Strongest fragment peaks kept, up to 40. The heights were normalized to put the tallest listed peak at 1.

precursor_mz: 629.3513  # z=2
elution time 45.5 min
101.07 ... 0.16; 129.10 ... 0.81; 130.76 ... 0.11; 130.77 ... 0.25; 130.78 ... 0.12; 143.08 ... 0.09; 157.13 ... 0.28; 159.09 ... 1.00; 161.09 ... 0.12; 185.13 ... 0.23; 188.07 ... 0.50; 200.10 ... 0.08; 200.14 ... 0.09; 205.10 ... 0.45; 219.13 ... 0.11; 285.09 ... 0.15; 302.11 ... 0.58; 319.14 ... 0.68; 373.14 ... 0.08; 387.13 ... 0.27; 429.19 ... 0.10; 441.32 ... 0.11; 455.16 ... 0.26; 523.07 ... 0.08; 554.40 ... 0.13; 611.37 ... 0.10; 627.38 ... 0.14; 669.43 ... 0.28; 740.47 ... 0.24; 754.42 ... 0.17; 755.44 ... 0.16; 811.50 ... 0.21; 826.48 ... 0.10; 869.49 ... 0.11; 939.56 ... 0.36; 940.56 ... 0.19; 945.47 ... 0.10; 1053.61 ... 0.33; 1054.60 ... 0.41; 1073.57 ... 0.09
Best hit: IAKKIDAAQNW
Conf.: 99%
Modifications: none
Monoisotopic mass: 1256.6877 Da
Precursor error: +0.3 ppm
Explained intensity: 57%
Bond coverage: 9 of 10
Protein match: Vinculin (VCL, P18206)
Protein positions: 384-394
Protein's organism: Homo sapiens
Fragment assignments: 159.09 (immonium W), 319.14 (y2), 302.11 (y2-NH3), 205.10 (y1), 939.56 (b9), 1053.61 (b10), 157.13 (a2), 669.43 (b6), 740.47 (b7), 185.13 (b2), 811.50 (b8), 101.07 (immonium Q), 554.40 (b5), 441.32 (b4), 429.19 (y3-H2O), 945.47 (y8), 1073.57 (y9), 143.08 (internal AA), 200.14 (internal AK), 200.10 (internal AQ)

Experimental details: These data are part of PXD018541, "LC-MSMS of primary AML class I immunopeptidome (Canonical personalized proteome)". Source species: Homo sapiens. About 98 million thawed leukemic blasts were snap-frozen. MHC class I peptides were immunopurified and analysed by label-free LC-MS/MS on a Q Exactive HF, mostly in two technical replicates per sample. Sample conditions: material: leukemic blasts; clinical group: acute myeloid leukemia; extract: MHC class I peptides. Keep in mind that nobody digested this sample with a protease before measuring it. Instrument used: Q Exactive HF.